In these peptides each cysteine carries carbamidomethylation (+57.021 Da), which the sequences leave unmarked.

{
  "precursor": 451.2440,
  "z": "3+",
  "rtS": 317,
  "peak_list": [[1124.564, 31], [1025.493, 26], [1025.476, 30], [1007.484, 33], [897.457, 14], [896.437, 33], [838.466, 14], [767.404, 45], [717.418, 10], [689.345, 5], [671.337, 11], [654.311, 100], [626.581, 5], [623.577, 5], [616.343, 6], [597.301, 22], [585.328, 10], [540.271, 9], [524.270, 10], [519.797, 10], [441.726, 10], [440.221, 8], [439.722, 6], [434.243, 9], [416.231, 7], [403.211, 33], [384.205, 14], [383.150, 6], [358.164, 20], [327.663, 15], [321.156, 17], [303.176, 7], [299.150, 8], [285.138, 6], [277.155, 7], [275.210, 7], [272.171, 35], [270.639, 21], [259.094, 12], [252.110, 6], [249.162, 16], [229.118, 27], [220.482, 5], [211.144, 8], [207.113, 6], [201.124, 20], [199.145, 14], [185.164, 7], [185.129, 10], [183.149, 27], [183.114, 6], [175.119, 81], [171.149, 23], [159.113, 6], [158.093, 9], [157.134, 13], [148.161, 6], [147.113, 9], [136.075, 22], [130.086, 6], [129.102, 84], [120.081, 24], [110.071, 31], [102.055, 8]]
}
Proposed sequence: KVVEELGGHMPR
Estimated probability: 0.99
Other candidates: none
PTMs: none
Calculated mass: 1350.7078 Da
Mass error: +1.7 ppm
Explained intensity: 60%
Backbone bonds with an ion: 10 of 11
Precursor neutral mass: 1350.710 Da
Order not fixed by the main ion series: K1-V2
Assignments: 102.055 is imm E, 110.071 is imm H, 158.093 is y1-NH3, 171.149 is internal VV-CO, 175.119 is y1, 199.145 is internal VV, 201.124 is internal VE-CO, 211.144 is b2-NH3, 229.118 is internal VE, 252.110 is internal GGH, 259.094 is internal EE, 270.639 is y4²⁺, 272.171 is y2, 299.150 is y5²⁺, 327.663 is y6²⁺, 383.150 is internal GGHM, 384.205 is y7²⁺, 403.211 is y3, 439.722 is y8-H2O²⁺, 540.271 is y4, 585.328 is b5, 597.301 is y5, 654.311 is y6, 767.404 is y7, 896.437 is y8, 1007.484 is y9-H2O, 1025.476 is y9, 1124.564 is y10

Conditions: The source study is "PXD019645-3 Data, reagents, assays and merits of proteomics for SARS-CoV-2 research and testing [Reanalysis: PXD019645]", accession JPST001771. Sample details: material: cells. Digestion of the proteins employed trypsin. Acquisition instrument: Orbitrap Fusion Lumos.